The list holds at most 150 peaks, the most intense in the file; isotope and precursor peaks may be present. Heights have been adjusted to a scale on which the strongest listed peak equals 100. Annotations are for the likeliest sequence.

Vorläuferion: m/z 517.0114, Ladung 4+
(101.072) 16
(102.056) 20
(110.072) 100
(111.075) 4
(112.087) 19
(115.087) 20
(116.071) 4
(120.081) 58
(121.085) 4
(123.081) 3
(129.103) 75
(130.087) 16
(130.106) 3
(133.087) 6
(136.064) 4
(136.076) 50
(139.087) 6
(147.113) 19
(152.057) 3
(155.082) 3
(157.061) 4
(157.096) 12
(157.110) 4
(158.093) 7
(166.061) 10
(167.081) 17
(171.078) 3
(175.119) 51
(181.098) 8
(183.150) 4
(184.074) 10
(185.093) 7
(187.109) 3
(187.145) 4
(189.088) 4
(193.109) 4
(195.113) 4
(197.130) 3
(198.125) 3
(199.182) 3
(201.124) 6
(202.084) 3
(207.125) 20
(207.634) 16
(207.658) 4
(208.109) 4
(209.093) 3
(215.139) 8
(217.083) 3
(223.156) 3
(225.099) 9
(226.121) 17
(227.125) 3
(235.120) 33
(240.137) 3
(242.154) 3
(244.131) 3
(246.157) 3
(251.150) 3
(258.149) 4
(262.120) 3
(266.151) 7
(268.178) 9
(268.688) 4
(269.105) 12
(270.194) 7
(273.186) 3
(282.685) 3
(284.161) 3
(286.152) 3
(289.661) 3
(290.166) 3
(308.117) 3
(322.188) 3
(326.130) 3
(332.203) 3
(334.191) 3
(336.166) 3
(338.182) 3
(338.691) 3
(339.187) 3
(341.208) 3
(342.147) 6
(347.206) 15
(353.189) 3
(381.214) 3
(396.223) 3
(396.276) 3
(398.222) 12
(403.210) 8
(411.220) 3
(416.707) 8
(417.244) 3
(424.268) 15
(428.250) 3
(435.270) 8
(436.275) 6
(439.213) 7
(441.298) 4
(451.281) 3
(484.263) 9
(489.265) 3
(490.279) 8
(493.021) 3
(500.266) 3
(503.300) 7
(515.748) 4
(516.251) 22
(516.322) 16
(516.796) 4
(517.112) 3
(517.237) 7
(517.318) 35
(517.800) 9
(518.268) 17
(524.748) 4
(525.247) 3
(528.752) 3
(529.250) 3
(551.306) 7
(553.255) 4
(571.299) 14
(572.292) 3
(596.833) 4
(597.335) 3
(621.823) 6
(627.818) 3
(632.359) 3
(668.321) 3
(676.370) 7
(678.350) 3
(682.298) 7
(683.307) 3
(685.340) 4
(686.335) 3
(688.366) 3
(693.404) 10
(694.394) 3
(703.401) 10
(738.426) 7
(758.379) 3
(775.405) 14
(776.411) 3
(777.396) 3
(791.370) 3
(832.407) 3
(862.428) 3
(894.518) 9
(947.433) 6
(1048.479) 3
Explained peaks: 175.12 y1 +R, 246.16 y2 +A, 347.21 y3 +T, 484.26 y4 +H, 571.30 y5 +S, 286.15 y5^2, 685.34 y6 +N, 832.41 y7 +F, 416.71 y7^2, 947.43 y8 +D, 1048.48 y9 +T, 524.75 y9^2, 791.37 b6, 157.11 y1-H2O, 158.09 y1-NH3, 668.32 y6-NH3, 268.18 b2-NH3, 451.28 b4-H3PO4, 282.69 b5-H3PO4^2, 693.40 b6-H3PO4, 500.27 b8-H2O^2, 102.06 imm(E), 110.07 imm(H), 112.09 imm(R-NH3), 120.08 imm(F), 111.08 imm(H) isotope, 121.09 imm(F) isotope, 525.25 y9^2 isotope
Likeliest peptide: KRPS(ph)LEIITDFNSHTAR (99%)
Modified residues: phosphorylation on S4
Theoretical neutral mass: 2064.0154 Da
Mass error: +0.6 ppm
Matched intensity: 30%
Bond coverage: 10 of 16
Protein: Uncharacterized protein (NCU12022, V5IKI6)
Protein positions: 31-47

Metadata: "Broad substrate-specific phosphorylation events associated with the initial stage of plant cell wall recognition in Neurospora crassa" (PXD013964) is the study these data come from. Organism: Neurospora crassa. Recorded for this sample: strain: FGSC 2489; genotype: wild type; medium: Vogel's salts, pre-grown on 2% sucrose; treatment: D-galacturonic acid + L-rhamnose; dose: 1 mM each; time: 2 minute; extract: IMAC phosphopeptide enrichment. The peptides come from proteins digested with trypsin. MS/MS acquired on Q Exactive.